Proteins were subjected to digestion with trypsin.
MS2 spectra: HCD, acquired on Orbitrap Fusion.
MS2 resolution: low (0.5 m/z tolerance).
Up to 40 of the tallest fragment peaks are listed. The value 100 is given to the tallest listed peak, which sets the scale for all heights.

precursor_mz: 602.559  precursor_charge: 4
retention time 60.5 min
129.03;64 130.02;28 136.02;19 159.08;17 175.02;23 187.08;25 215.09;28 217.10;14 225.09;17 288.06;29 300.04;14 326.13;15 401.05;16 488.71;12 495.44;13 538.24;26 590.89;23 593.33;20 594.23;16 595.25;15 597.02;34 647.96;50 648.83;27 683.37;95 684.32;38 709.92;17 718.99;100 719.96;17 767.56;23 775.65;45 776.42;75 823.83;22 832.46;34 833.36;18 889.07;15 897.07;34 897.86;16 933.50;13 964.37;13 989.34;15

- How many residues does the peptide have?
  Peptide length = 20 residues.

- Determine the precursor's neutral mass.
  2406.207 Da = 4 × (m/z − 1.00728).

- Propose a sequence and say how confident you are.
  LTTDAIELNAANYTVWHYRR
Confidence in the match: very strong, 99%
Lower-ranked matches: none found

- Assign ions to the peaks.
  y11^2	718.99
y10^2	683.37
y9^2	647.96
y12^2	775.65
y13^2	832.46
y14^2	897.07
a3	288.06
b2	215.09
a2	187.08
y8^2	590.89
y1	175.02
imm(Y)	136.02
imm(W)	159.08
y11-H2O^2	709.92
y16^2	989.34
b16^2	889.07